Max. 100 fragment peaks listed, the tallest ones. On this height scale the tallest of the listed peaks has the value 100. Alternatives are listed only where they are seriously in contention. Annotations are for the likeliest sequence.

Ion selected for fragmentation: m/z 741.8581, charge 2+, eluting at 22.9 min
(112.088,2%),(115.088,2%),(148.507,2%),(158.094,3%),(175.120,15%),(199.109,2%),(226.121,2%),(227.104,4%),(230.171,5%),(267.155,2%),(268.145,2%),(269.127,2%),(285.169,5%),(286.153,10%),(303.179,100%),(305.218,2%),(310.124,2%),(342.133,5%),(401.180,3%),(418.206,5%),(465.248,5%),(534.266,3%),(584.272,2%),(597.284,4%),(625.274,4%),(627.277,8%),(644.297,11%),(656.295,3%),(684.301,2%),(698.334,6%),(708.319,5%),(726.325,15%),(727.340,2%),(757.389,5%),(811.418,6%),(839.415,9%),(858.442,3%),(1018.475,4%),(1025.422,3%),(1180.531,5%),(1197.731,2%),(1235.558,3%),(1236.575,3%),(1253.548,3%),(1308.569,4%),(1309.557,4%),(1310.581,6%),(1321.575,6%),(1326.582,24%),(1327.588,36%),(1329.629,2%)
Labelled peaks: 175.120 y1; 303.179 y2; 418.206 y3; 644.297 y5; 757.389 y6; 858.442 y7; 1018.475 y8; 465.248 b1; 625.274 b2; 726.325 b3; 839.415 b4; 1180.531 b7; 1308.569 b8; 158.094 y1-NH3; 285.169 y2-H2O; 286.153 y2-NH3; 401.180 y3-NH3; 627.277 y5-NH3; 708.319 b3-H2O; 597.284 a2; 698.334 a3; 811.418 a4; 199.109 internal-PE-CO; 227.104 internal-PE; 342.133 internal-PED; 112.088 imm(R-NH3); 305.218 whole tag
Interpretation: [+304.2071]-C[+57.0215]C[+57.0215]TLPEDQR (0.99)
Calculated mass: 1481.6927 Da
Precursor mass error: +6.0 ppm
Share of listed intensity explained: 67%
Bond coverage: 7 of 8
From protein: Albumin (Alb, P07724)
Location: 461-469

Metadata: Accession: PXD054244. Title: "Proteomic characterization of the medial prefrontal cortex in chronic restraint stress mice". The origin of the sample is Mus musculus. The sample: material: medial prefrontal cortex. The protease used was trypsin. MS/MS acquired on Orbitrap Fusion Lumos.